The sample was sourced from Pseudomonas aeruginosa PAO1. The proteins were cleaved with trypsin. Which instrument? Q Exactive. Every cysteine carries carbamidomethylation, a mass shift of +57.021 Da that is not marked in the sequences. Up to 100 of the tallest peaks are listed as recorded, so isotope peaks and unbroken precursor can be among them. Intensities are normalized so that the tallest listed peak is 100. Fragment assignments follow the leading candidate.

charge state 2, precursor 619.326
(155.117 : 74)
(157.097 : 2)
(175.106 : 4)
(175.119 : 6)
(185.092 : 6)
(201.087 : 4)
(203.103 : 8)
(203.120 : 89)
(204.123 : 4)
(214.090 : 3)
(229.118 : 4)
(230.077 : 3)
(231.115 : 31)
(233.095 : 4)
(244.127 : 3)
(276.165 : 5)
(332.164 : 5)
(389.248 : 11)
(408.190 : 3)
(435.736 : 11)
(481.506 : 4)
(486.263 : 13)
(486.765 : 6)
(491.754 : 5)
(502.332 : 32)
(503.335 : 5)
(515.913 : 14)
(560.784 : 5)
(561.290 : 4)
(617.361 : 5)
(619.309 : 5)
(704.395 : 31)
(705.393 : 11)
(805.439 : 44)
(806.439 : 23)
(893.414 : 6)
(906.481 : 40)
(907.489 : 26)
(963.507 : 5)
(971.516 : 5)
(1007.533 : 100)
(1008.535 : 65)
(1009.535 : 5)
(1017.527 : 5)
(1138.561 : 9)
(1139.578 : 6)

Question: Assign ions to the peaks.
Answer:
ion	m/z
y1 +R	175.12
y2 +T	276.17
y3 +I	389.25
y4 +L	502.33
y5 +D	617.36
y6 +S	704.40
y7 +T	805.44
y8 +T	906.48
y9 +T	1007.53
y10 +M	1138.56
b2 +VM	231.12
b3 +T	332.16
y10-H2O++	560.78
a2	203.12
TT-CO internal	175.11
TT-H2O internal	185.09
TT internal	203.10
DL internal	229.12
MT internal	233.10
a2 isotope	204.12
y4 isotope	503.34
y10-H2O++ isotope	561.29
y6 isotope	705.39
y7 isotope	806.44
y8 isotope	907.49
y9 isotope	1008.54
y9 2nd isotope	1009.54

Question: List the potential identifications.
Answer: VMTTTSDLITR
Probability correct: 0.99